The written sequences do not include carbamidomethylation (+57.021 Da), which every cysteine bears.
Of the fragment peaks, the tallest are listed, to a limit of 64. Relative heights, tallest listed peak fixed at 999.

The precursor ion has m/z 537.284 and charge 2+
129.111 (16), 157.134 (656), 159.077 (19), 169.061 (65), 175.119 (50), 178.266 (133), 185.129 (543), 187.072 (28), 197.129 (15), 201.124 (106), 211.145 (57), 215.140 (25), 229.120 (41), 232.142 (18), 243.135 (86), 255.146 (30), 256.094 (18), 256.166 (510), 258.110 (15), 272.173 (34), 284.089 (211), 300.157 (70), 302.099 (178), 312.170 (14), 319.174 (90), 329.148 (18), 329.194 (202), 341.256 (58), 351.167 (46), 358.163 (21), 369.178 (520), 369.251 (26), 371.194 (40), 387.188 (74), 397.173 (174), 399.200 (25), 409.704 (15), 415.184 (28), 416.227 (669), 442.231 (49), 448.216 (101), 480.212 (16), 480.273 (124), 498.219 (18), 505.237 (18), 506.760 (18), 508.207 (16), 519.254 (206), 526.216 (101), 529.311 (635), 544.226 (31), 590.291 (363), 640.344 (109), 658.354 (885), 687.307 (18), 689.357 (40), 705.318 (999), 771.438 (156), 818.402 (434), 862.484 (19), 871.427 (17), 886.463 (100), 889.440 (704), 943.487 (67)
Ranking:
- ALAIDAAESGR, near certain
Modifications: none | Formula: C44H76N14O17 | Share of listed intensity explained: 50% | Cleavages seen: 9 of 10 | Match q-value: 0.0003 | Protein match: Glycerol trinitrate reductase protein (nerA, Q2K5Z0) | Location: 341-351 | Species: Rhizobium etli | Measured neutral mass: 1072.553 Da | Order taken from the database: A1-L2
Fragment ions: 175.12 = y1 +R; 232.14 = y2 +G; 319.17 = y3 +S; 448.22 = y4 +E; 519.25 = y5 +A; 590.29 = y6 +A; 705.32 = y7 +D; 818.40 = y8 +I; 409.70 = y8++; 889.44 = y9 +A; 185.13 = b2 +AL; 256.17 = b3 +A; 369.25 = b4 +I; 687.31 = y7-H2O; 871.43 = y9-H2O; 157.13 = a2; 341.26 = a4; 201.12 = int(ID-CO); 229.12 = int(ID); 258.11 = int(DAA); 300.16 = int(AID); 371.19 = int(AIDA)
Probably co-isolated: EGDIEISGPR/2 at m/z 536.77, with 187.07 = b2; 272.17 = y2; 302.10 = b3; 329.19 = y3; 415.18 = b4; 416.23 = y4; 529.31 = y5; 544.23 = b5; 658.35 = y6; 771.44 = y7; 886.46 = y8; 943.49 = y9

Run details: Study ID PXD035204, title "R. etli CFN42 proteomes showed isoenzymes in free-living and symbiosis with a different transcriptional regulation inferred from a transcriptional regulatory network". The sample was obtained from Rhizobium etli CFN 42. Recorded for this sample: strain: CFN42; material: free-living cells; setting: free-living culture; time: 6 h growth; medium: minimal medium with ammonium chloride and succinate. Protease for the digest: trypsin. Which instrument and fragmentation? LTQ and HCD.